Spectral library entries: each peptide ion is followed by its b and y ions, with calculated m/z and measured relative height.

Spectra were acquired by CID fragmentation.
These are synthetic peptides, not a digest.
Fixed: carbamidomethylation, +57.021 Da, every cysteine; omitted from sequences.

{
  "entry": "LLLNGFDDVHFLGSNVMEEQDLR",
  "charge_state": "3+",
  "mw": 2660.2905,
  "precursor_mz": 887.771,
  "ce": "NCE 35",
  "mz_array": [1888.8857,1872.9313,1773.8589,1741.8907,1674.7904,1537.7316,1528.7794,1441.7474,1390.6631,1384.7260,1277.5791,1274.6105,1271.6418,1244.0967,1220.5576,1218.0685,1187.5547,1161.5264,1133.5255,1130.0411,1124.5735,1104.5049,1075.9943,1066.0118,1019.4826,1002.4600,1001.4906,987.5146,944.9465,920.4142,871.4490,837.8989,821.9149,789.3737,773.4192,769.3694,721.3774,695.8352,692.8666,660.3311,658.3923,639.2932,636.3246,610.7824,567.2664,562.7904,531.2885,511.3239,510.2449,460.7108,454.3024,403.2299,395.1905,340.2595,288.2030,266.1479],
  "intensity_array": [1,1,1,1,1,2,1,1,4,3,13,5,2,4,5,100,12,77,6,8,3,37,19,4,11,21,7,4,8,46,23,9,8,24,5,3,2,2,2,14,2,4,5,2,2,2,5,1,2,4,4,3,1,2,7,1],
  "label": ["y16","b17","y15","b16","y14","y13","b14","b13","y12","b12","y11","y22^2","b11","b22^2","y10","y21^2","b21^2","y20^2","y9","b20^2","b10","y19^2","y18^2","b19^2","y8","y17^2","b18^2","b9","y16^2","y7","b16^2","y14^2","b15^2","y6","b7","y13^2","b13^2","y12^2","b12^2","y5","b6","y11^2","b11^2","y10^2","y9^2","b10^2","y4","b5","y8^2","y7^2","b4","y3","y6^2","b3","y2","y4^2"]
}

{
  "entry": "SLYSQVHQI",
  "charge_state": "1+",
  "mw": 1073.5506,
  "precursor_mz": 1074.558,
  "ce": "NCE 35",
  "mz_array": [943.4632,874.4418,815.4046,711.3784,678.3457,624.3464,579.2773,496.2878,451.2187,397.2194,364.1867],
  "intensity_array": [100,9,45,10,11,3,2,6,1,21,1],
  "label": ["b8","y7","b7","y6","b6","y5","b5","y4","b4","y3","b3"]
}

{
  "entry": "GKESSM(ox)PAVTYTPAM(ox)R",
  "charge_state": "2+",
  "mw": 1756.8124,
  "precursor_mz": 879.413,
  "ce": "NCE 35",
  "mz_array": [1583.7080,1572.7032,1443.6606,1436.6726,1365.6355,1356.6287,1269.5966,1268.5828,1167.5350,1122.5612,1025.5084,1004.4717,954.4713,903.4241,855.4029,850.9028,804.3557,792.3577,754.3552,733.3185,722.3340,683.3214,678.8179,636.2657,635.3019,591.2919,584.2712,513.2579,490.2442,489.2303,452.2157,402.1983,393.1915,322.1544,315.1663],
  "intensity_array": [3,2,8,1,1,6,17,26,17,100,6,8,14,31,80,3,8,6,19,3,3,1,1,18,4,21,3,1,30,4,1,3,1,1,4],
  "label": ["b15","y14","y13","b14","b13","y12","y11","b12","b11","y10","y9","b10","y8","b9","y7","y15^2","b8","b15^2","y6","b7","y13^2","b13^2","y12^2","b6","y11^2","y5","b11^2","y9^2","y4","b5","b9^2","b4","y3","y2","b3"]
}

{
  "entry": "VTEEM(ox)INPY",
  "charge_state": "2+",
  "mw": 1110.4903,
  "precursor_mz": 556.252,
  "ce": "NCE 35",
  "mz_array": [1012.4292,930.4237,911.3815,833.3710,782.3389,719.3280,653.2963,606.2440,506.2609,459.2086,393.1768,330.1660,279.1339,201.1234,182.0812],
  "intensity_array": [1,30,13,100,3,43,9,13,13,21,52,4,94,7,42],
  "label": ["y8","b8","y7","b7","y6","b6","y5","b5","y4","b4","y3","b3","y2","b2","y1"]
}

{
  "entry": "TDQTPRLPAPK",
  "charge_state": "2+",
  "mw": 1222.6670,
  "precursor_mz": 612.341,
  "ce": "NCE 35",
  "mz_array": [1122.6266,1077.5687,1007.5997,980.5160,909.4789,879.5411,812.4261,778.4934,699.3420,681.4406,561.8170,543.2409,539.2880,525.3395,504.3035,490.7616,455.2431,446.1881,440.2742,412.2554,406.7167,389.7503,350.1747,345.1405,341.2239,315.2027,263.1734,244.1656,217.0819],
  "intensity_array": [1,2,3,79,3,19,20,63,5,3,6,1,5,6,100,3,1,9,4,13,1,5,1,5,1,2,1,32,3],
  "label": ["y10","b10","y9","b9","b8","y8","b7","y7","b6","y6","y10^2","b5","b10^2","y5","y9^2","b9^2","b8^2","b4","y8^2","y4","b7^2","y7^2","b6^2","b3","y6^2","y3","y5^2","y2","b2"]
}

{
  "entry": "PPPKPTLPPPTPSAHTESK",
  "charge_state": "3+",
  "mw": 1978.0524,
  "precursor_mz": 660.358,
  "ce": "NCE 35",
  "mz_array": [1559.8064,1361.7059,1307.7358,1248.6219,1151.5691,1123.6510,1054.5164,1022.6033,957.4636,941.5071,925.5505,916.9807,892.9807,873.4647,856.4159,844.4543,828.4978,780.4069,759.3632,758.4196,731.8804,731.4450,689.8901,681.3566,672.3311,654.3715,624.8146,618.3610,610.8555,601.2940,576.2882,562.3292,527.7618,517.3133,479.2354,464.2351,463.2789,428.7116,420.2605,414.7525,380.1852,366.2262,363.1874,301.1506,292.1656,259.1603,234.1448,195.1128],
  "intensity_array": [1,1,1,1,7,2,9,1,2,4,3,6,14,9,16,2,5,8,4,5,34,34,2,2,2,27,100,11,6,8,13,9,4,4,2,3,10,9,6,8,1,1,1,1,1,1,5,1],
  "label": ["y15","y13","b13","y12","y11","b11","y10","b10","y9","y18^2","b9","b18^2","y17^2","b17^2","y8","y16^2","b8","y15^2","y7","b15^2","y14^2","b7","b14^2","y13^2","y6","b13^2","y12^2","b6","b12^2","y5","y11^2","b11^2","y10^2","b5","y9^2","y4","b9^2","y8^2","b4","b8^2","y7^2","b7^2","y3","y5^2","b3","b5^2","y2","b2"]
}

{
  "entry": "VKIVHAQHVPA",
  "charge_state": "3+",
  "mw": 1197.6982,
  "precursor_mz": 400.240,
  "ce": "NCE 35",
  "mz_array": [913.5366,858.4581,776.4777,759.3896,648.4191,622.3307,577.3820,555.3326,551.2936,550.3222,506.8062,486.2747,457.2720,440.3231,429.7327,423.2350,388.7425,380.1985,341.2547,324.7132,289.1947,286.1761,276.1505,228.1707,212.1212,187.1077,171.1310],
  "intensity_array": [2,1,1,1,1,2,1,3,1,11,100,28,29,1,1,1,6,3,3,1,4,3,1,3,1,54,1],
  "label": ["b8","y8","b7","y7","b6","y6","b5","b10^2","y5","y10^2","b9^2","y9^2","b8^2","b4","y8^2","y4","b7^2","y7^2","b3","b6^2","b5^2","y3","y5^2","b2","y4^2","y2","b3^2"]
}

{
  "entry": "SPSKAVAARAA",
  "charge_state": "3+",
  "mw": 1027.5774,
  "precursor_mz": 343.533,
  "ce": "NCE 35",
  "mz_array": [641.3617,629.3729,570.3246,558.3358,471.2800,471.2562,470.2722,459.2674,434.7536,422.7536,400.2191,388.2303,379.2376,356.7030,321.1845,317.1932,285.6659,279.6715,272.1241,236.1317,230.1373,200.6132,194.6188,185.0921,161.0921,159.1002],
  "intensity_array": [2,4,12,3,39,39,4,87,3,100,4,50,2,1,24,10,35,6,90,4,32,1,4,13,1,1],
  "label": ["b7","y7","b6","y6","y10^2","b5","b10^2","y5","b9^2","y9^2","b4","y4","y8^2","b8^2","b7^2","y3","b6^2","y6^2","b3","b5^2","y5^2","b4^2","y4^2","b2","y2","y3^2"]
}

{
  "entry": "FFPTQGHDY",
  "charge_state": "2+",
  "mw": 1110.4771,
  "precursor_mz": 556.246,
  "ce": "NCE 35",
  "mz_array": [964.4159,930.4105,817.3475,815.3835,720.2947,678.3246,621.3031,619.2471,493.2445,491.1885,482.7116,465.7089,434.1670,409.1774,392.1969,310.1272,297.1081,295.1441,246.0979,182.0812],
  "intensity_array": [1,3,100,1,3,1,1,2,1,3,3,5,1,96,1,1,1,30,1,3],
  "label": ["y8","b8","y7","b7","y6","b6","b5","y5","b4","y4","y8^2","b8^2","y3","y7^2","b3","y5^2","y2","b2","y4^2","y1"]
}

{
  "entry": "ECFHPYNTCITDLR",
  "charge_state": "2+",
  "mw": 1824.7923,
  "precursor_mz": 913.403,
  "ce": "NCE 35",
  "mz_array": [1651.6880,1538.6039,1536.7263,1423.5769,1389.6580,1322.5293,1252.5990,1209.4452,1155.5463,1049.4146,992.4830,948.3669,878.4400,848.8821,834.3239,826.3476,777.3923,769.8056,768.8668,712.2921,695.3326,671.2606,626.8032,617.3617,605.2263,578.2768,574.2078,525.2109,504.2776,496.7451,474.6871,437.1489,403.2299,290.0805,288.2030],
  "intensity_array": [2,20,1,1,3,2,100,1,7,1,6,3,8,4,3,1,4,1,4,1,9,1,2,2,1,1,18,1,3,1,1,2,1,1,19],
  "label": ["b13","b12","y12","b11","y11","b10","y10","b9","y9","b8","y8","b7","y7","y13^2","b6","b13^2","y6","b12^2","y12^2","b11^2","y11^2","b5","y10^2","y5","b9^2","y9^2","b4","b8^2","y4","y8^2","b7^2","b3","y3","b2","y2"]
}

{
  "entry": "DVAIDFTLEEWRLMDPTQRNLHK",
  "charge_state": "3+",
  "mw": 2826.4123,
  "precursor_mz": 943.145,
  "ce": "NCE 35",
  "mz_array": [1834.8680,1719.8411,1588.8005,1508.8114,1475.7166,1356.7000,1352.7103,1341.1606,1307.1658,1272.6312,1271.6472,1239.6262,1216.0892,1215.1051,1159.0677,1157.5917,1133.5361,1108.5858,1084.0575,1081.0172,1033.5337,1016.9879,1004.4935,993.5588,976.9916,966.4641,912.4703,896.5061,875.4509,860.4242,847.9490,795.4584,762.3668,754.9094,738.3619,676.8588,667.3998,661.3192,620.3168,554.7965,514.2507,511.2987,497.2831,399.2238,398.2328,397.2558,334.2036,286.1397,284.1717],
  "intensity_array": [19,1,1,1,3,1,3,28,41,35,37,2,61,100,21,42,2,7,31,2,16,7,1,36,14,1,15,3,3,4,22,3,4,3,3,3,2,3,2,1,2,1,38,3,1,4,1,5,1],
  "label": ["b15","b14","b13","y12","b12","y22^2","y11","b22^2","y21^2","b21^2","y20^2","y10","b20^2","y19^2","b19^2","y18^2","b10","y9","y17^2","b18^2","y16^2","b17^2","b9","y8","y15^2","b16^2","y14^2","y7","b8","b14^2","y13^2","y6","b7","y12^2","b12^2","y11^2","y5","b6","y10^2","y9^2","b5","y4","y8^2","b4","y6^2","y3","y5^2","b3","y2"]
}

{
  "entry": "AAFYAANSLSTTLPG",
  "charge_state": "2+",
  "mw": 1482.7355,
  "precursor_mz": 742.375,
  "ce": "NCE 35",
  "mz_array": [1341.6685,1311.6580,1198.5739,1194.6001,1097.5262,1031.5367,996.4785,960.4996,909.4465,889.4625,796.3624,775.4196,709.3304,688.3876,595.2875,575.3035,524.2504,488.2715,453.2133,387.2238,290.1499,286.1761],
  "intensity_array": [1,100,7,3,3,5,4,3,7,8,3,5,9,6,13,7,6,4,3,3,2,3],
  "label": ["y13","b13","b12","y12","b11","y11","b10","y10","b9","y9","b8","y8","b7","y7","b6","y6","b5","y5","b4","y4","b3","y3"]
}